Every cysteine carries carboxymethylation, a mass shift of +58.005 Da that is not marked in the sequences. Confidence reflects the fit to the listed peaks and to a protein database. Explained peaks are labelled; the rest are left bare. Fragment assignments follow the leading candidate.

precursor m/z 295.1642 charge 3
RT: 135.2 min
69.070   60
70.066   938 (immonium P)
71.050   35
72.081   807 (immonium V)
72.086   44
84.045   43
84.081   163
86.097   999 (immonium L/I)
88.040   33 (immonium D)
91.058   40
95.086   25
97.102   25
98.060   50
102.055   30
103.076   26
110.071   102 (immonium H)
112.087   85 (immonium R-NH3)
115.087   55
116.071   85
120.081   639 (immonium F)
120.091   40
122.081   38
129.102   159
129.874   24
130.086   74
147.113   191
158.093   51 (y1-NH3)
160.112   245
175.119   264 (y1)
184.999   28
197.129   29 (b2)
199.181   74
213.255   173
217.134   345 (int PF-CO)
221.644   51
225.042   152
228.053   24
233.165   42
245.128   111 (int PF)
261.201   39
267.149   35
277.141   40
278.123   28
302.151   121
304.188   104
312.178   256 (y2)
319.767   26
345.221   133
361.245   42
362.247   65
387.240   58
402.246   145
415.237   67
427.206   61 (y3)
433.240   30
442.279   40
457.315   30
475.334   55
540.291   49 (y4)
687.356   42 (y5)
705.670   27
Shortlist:
- VPFLDHR [0.95]
Error: -0.5 ppm
Share of listed intensity explained: 61%
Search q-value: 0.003
Stretches of unproven order: V1-P2

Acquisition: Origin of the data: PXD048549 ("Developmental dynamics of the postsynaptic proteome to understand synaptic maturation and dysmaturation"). The study covers Callithrix jacchus and Mus musculus. Sample details: health: normal; time: adult; extract: postsynaptic density fraction. Protein cleavage by trypsin. Fragmentation was carried out by HCD, with Q Exactive HF-X as the instrument.